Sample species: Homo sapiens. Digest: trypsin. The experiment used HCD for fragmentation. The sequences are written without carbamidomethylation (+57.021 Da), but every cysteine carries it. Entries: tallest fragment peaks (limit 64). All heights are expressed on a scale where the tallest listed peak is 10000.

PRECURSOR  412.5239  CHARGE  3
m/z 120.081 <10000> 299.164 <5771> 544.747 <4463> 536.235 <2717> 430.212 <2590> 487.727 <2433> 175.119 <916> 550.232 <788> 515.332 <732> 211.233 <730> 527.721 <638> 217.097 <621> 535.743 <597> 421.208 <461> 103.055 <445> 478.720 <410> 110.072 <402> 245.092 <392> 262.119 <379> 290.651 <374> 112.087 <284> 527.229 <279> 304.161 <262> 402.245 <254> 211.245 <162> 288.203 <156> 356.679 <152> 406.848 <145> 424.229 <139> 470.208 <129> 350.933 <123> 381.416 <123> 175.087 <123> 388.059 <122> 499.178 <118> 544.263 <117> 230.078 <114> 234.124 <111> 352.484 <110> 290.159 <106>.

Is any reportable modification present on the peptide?
Modifications to report: none.

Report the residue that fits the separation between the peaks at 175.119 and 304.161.
The two peaks differ by 129.042; this matches glutamate (E), residue mass 129.043.

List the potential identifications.
FNDFDHRER (99%)

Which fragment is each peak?
110.07 Imm-H | 112.09 Imm-R-NH3 | 120.08 Imm-F | 175.12 y1+ | 230.08 ND internal | 234.12 a2+ | 245.09 b2-NH3+ | 262.12 b2+ | 290.16 y4-H2O++ | 290.65 y4-NH3++ | 299.16 y4++ | 304.16 y2+ | 356.68 y5++ | 406.85 parent-NH3+++ | 421.21 y6-H2O++ | 430.21 y6++ | 478.72 y7-H2O++ | 487.73 y7++ | 535.74 y8-H2O++ | 536.24 y8-NH3++ | 544.75 y8++

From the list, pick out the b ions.
b2.